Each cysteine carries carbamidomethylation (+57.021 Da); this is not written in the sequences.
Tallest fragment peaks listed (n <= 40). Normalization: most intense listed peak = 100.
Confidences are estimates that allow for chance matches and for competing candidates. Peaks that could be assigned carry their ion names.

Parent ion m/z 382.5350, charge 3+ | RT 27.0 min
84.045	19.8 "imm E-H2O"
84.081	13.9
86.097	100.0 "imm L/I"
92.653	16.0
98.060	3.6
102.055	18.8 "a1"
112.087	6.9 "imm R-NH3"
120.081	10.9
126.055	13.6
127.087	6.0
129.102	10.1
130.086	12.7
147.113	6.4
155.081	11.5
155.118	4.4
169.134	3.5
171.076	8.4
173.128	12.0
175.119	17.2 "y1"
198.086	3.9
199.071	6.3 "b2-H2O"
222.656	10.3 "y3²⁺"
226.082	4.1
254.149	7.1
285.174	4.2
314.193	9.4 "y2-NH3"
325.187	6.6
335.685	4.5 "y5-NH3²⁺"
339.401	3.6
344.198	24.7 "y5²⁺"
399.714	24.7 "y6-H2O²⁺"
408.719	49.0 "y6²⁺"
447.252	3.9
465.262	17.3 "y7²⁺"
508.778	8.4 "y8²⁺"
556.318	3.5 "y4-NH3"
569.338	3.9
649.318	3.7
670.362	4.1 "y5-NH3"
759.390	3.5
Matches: {"ESIENEIRR": 0.99}
Modified residues: none
Chemical formula: C46H80N16O18
Intensity explained: 65%
Backbone bonds with an ion: 6 of 8
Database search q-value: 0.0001
From protein: Transitional endoplasmic reticulum ATPase (VCP, A0A671VWG5)
Protein positions: 701-709
Species: Sparus aurata

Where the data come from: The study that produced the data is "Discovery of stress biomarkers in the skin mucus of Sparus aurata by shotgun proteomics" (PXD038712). Source organism: Sparus aurata. Digestion: trypsin. The instrument in this experiment was Q Exactive.